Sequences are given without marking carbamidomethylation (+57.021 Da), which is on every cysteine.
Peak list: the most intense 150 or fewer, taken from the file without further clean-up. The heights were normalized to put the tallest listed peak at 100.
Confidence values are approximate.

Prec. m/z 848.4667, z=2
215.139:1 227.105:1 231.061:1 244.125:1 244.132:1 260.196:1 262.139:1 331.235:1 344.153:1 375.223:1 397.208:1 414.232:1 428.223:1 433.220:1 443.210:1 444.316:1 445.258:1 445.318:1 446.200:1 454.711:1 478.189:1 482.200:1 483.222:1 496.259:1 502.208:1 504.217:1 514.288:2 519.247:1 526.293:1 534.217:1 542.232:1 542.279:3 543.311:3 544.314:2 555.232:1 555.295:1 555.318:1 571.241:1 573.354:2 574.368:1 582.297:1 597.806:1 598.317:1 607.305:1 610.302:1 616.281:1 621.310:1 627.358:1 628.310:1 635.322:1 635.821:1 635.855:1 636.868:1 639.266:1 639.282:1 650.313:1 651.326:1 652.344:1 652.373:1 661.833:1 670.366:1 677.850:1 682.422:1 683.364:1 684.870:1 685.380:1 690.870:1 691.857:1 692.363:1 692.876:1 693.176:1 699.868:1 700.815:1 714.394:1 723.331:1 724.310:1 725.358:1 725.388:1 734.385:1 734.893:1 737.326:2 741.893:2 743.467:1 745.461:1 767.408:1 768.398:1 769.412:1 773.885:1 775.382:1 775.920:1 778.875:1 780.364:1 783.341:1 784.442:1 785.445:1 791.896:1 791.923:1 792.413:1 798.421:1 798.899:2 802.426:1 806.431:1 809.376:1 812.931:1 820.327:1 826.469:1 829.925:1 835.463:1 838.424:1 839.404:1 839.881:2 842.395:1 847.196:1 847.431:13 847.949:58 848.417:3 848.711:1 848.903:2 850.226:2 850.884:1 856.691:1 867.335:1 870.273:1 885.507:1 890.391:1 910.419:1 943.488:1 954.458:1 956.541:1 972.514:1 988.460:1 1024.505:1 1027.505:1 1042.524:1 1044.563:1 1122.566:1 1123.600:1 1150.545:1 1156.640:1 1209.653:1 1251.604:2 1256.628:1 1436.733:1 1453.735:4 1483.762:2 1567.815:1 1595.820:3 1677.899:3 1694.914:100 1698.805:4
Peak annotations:
542.279	b5
1483.762	y14
573.354	y5
514.288	a5
331.235	y3
1436.733	b14
443.210	b4
684.870	y13²⁺
1024.505	b10
444.316	y4
652.373	b6-H2O
260.196	y2
670.366	b6
445.318	y4 13C
627.358	y12²⁺
743.467	y7
Best candidate: VLDDVKDN[-17.0265]AAVEIAIK, less likely
Measured neutral mass: 1694.919 Da

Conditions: The sample was taken from Akkermansia muciniphila ATCC BAA-835. Conditions of this sample: strain: ATCC BAA-835; treatment: monoculture; medium: BHI base medium; material: cell pellet; time: 24 h. Digestion protease: trypsin. MS/MS acquired on timsTOF Pro.